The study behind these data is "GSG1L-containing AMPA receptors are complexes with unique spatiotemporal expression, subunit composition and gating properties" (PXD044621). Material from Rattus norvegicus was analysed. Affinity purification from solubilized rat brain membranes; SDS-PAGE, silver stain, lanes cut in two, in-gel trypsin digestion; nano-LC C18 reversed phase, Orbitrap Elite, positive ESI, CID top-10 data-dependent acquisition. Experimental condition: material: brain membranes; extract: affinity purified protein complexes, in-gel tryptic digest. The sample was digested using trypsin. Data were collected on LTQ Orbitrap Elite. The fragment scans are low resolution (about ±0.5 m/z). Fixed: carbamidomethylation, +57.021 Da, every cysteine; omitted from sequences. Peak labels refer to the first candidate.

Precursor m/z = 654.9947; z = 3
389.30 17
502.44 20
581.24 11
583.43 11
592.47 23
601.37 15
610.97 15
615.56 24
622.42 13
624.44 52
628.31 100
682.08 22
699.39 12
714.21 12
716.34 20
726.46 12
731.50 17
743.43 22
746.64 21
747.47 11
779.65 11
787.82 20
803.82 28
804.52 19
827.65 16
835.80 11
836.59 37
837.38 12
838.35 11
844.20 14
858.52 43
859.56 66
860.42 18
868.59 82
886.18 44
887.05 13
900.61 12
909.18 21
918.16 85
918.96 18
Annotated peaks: 389.30 -> y3 +LEK; 502.44 -> y4 +L; 743.43 -> y6 +QI; 858.52 -> y7 +D; 624.44 -> y10++ +M(ox)NK; 682.08 -> y11++ +D; 746.64 -> y12++ +E; 868.59 -> y14++ +EN(deam); 918.16 -> y15++ +V; 601.37 -> b5; 716.34 -> b6 +D; 610.97 -> b10++; 731.50 -> b12++ +QI; 787.82 -> b13++ +L; 726.46 -> y6-NH3; 859.56 -> y14-H2O++; 615.56 -> y5 or y10-H2O++; 909.18 -> b15++ or y15-H2O++
Likeliest peptide: KVEN(deam)EDM(ox)NKDQILLEK [90%]
Mods: deamidation on N4 and oxidation on M7
Formula: C82H139N21O32S
Calculated mass: 1961.9616 Da
Error: +0.4 ppm
Neutral mass: 1961.962 Da
Stretches of unproven order: E3-N4, M7-K9, Q11-I12, L14-K16